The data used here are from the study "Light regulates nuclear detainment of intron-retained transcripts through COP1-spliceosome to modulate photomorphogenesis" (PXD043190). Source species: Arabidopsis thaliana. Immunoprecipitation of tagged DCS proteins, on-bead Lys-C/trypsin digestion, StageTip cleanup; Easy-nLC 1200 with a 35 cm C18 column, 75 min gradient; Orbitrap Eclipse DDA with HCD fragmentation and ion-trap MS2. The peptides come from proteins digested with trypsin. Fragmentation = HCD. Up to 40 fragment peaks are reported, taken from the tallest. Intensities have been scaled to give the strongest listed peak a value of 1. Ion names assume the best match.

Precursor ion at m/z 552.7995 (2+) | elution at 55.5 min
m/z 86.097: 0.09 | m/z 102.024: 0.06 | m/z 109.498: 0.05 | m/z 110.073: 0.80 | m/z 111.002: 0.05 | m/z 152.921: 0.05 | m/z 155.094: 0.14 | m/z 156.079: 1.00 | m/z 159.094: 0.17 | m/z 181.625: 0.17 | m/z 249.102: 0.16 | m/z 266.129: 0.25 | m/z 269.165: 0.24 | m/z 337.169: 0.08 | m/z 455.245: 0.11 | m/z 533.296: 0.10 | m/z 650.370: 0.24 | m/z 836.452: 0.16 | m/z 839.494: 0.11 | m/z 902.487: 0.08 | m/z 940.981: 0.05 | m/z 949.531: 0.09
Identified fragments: y1 = 156.079 | y2 = 269.165 | y3 = 455.245 | y7 = 839.494 | b2 = 266.129 | b3 = 337.169 | b6 = 650.370 | b7 = 836.452 | b8 = 949.531 | b2-NH3 = 249.102 | b5-H2O = 533.296 | imm. L/I = 86.097 | imm. H = 110.073 | imm. W = 159.094
Peptide: HQATIVWLH
Confidence: 50%
Other possibilities: HQATLVWLH (confidence 50%)
The sequence fits with Ile and with Leu.
Precursor neutral mass: 1103.584 Da